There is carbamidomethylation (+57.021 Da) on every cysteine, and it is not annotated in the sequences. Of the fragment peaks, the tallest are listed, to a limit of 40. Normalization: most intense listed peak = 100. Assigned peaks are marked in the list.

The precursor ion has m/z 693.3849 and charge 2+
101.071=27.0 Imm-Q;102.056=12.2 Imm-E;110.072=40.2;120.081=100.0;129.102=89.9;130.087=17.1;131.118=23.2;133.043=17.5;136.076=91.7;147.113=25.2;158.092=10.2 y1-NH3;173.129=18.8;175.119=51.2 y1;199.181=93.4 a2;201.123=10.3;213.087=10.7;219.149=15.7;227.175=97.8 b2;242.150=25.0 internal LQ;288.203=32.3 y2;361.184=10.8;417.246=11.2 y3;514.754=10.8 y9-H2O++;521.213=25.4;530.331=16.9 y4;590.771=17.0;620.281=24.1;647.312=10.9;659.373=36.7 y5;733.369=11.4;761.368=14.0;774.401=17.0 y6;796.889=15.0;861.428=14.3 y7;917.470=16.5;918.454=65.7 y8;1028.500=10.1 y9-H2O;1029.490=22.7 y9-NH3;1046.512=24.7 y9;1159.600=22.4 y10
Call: LLLQGSN(deam)EIEIR (very strong)
PTMs: deamidation on N7
Calculated mass: 1384.7562 Da
Matched intensity: 50%
Backbone bonds with an ion: 10 of 11
Protein: Collagen alpha-1(I) chain (COL1A1, P02452)
Species: Homo sapiens
Observed mass: 1384.755 Da

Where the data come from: The sample under study is from Homo sapiens. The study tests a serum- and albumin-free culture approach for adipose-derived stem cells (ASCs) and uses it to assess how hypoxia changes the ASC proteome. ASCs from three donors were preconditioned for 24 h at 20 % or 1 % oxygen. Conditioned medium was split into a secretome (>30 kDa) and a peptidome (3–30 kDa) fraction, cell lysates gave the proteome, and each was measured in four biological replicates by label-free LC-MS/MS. Recorded for this sample: strain: primary adipose-derived stem cells; medium: StemPro E8 serum- and albumin-free medium; time: 24 h preconditioning; method: nanoUPLC C18 reversed phase, Q Exactive Plus, positive mode, label-free. How were the ions fragmented? By HCD.